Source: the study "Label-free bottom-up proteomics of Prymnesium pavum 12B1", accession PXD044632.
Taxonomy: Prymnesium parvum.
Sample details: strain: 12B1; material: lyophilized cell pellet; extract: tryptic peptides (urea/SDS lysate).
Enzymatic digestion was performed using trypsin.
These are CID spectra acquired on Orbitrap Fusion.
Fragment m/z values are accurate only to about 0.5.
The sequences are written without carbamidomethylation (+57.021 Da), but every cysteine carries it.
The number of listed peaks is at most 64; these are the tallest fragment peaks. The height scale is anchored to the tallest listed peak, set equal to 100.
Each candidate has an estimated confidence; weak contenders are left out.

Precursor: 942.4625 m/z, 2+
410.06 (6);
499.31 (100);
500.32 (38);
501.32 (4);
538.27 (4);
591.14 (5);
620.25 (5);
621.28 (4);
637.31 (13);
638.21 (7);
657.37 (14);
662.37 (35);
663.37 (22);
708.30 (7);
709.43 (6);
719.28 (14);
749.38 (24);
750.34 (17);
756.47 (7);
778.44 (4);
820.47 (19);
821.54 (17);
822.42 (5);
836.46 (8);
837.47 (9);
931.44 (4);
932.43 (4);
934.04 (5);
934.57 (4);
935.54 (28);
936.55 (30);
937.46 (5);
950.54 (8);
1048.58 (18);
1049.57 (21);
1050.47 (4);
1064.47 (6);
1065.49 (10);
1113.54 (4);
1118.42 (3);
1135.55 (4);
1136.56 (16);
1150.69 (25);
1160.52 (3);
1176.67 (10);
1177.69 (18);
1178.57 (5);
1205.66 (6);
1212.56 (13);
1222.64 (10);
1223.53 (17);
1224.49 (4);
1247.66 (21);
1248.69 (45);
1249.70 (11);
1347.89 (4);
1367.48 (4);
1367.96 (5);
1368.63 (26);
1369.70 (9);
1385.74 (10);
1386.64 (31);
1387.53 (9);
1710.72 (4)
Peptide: FFDQVAQLDASYPGGLR (almost certain, 99%)
Chemical formula: C86H126N22O26; Cleavages seen: 10 of 16; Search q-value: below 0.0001; From protein: UTP-monosaccharide-1-phosphate uridylyltransferase (AB1Y20_004772, A0AB34IZT6); Location: 36-52; Protein's organism: Prymnesium parvum
Assigned peaks: b3 at 410.06; y5 at 499.31; y5 iso1 at 500.32; b4 at 538.27; b5-NH3 at 620.25; b5 at 637.31; b5 iso1 at 638.21; y6 at 662.37; b6 at 708.30; y7 at 749.38; y8 at 820.47; b7 at 836.46; b8-H2O at 931.44; b8-NH3 at 932.43; y9 at 935.54; y10 at 1048.58; b9 at 1064.47; b10-NH3 at 1118.42; b10 at 1135.55; y11 at 1176.67; b11-NH3 at 1205.66; b11 at 1222.64; y12 at 1247.66; b12-NH3 at 1368.63; b12-NH3 iso1 at 1369.70; b12 at 1385.74